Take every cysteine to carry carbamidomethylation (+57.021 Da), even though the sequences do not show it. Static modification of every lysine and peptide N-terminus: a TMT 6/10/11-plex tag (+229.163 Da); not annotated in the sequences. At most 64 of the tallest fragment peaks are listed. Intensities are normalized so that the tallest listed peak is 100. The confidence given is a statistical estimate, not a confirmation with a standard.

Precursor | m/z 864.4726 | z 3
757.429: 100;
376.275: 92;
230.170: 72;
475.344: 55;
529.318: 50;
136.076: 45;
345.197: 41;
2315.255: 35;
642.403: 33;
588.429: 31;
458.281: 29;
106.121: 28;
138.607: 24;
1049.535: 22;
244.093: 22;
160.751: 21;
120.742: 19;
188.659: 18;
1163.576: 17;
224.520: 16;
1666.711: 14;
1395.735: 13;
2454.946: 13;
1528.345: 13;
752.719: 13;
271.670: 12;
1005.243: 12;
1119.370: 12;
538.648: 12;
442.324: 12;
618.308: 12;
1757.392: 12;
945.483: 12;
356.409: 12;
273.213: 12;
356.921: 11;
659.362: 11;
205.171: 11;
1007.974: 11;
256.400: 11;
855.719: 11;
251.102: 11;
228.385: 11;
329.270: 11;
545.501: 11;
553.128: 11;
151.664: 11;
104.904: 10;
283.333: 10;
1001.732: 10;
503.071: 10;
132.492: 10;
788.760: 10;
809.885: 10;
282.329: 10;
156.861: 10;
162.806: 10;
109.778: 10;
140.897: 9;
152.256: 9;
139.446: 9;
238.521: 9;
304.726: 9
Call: DLALDYENLDQNGEALLVK, probability 99%
Elemental formula: C109[13C]8H189N25[15N]2O38
Calculated monoisotopic mass: 2590.3896 Da
Share of listed intensity explained: 49%
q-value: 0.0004
Protein: LD47616p (anon-63BC-T3, Q960J7)
Protein positions: 91-109
Observed mass: 2590.396 Da
Order not fixed by the main ion series: Y6-E7, L9-L16
Matched peaks:
ion	m/z
b5+	757.429
y1+	376.275
intact tag	230.170
y2+	475.344
b3+	529.318
immonium Y	136.076
b1+	345.197
b4+	642.403
y3+	588.429
b2+	458.281
b7+	1049.535
int. EN	244.093
b8+	1163.576

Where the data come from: Sample origin: Drosophila melanogaster. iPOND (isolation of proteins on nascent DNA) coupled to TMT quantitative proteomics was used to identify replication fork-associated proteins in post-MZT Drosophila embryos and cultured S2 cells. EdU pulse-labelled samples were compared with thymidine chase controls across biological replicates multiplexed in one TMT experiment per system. Conditions of this sample: material: whole embryos; time: 3-5 h after egg laying (post-MZT); extract: iPOND streptavidin pull-down of EdU-labelled nascent chromatin; multiplexed conditions: EdU pulse and thymidine chase replicates. The enzyme used for digestion was trypsin. Fragmentation used: HCD.